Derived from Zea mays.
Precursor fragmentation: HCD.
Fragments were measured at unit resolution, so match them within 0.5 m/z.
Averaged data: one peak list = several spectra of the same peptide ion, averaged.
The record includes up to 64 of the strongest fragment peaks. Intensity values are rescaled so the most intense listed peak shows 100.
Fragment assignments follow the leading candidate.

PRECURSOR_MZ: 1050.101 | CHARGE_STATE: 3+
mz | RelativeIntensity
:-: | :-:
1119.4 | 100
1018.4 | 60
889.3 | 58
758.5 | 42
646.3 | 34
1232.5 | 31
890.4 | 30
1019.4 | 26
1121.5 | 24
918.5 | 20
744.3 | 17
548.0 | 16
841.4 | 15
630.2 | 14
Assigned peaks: y8 = 646.3, b16++ = 758.5, y11 = 889.3, y12 = 1018.4, y12 isotope = 1019.4, y13 = 1119.4, b23-H2O++ = 1121.5, y14 = 1232.5
Ranking:
* GSEN(+0.98)GAEGHSGGDVNM(+15.99)AEAEITEEGGGGDAGAAK (50%)
* GSENGAEGHSGGDVN(+0.98)M(+15.99)AEAEITEEGGGGDAGAAK (10%)
Too few site-determining ions to place the modification firmly.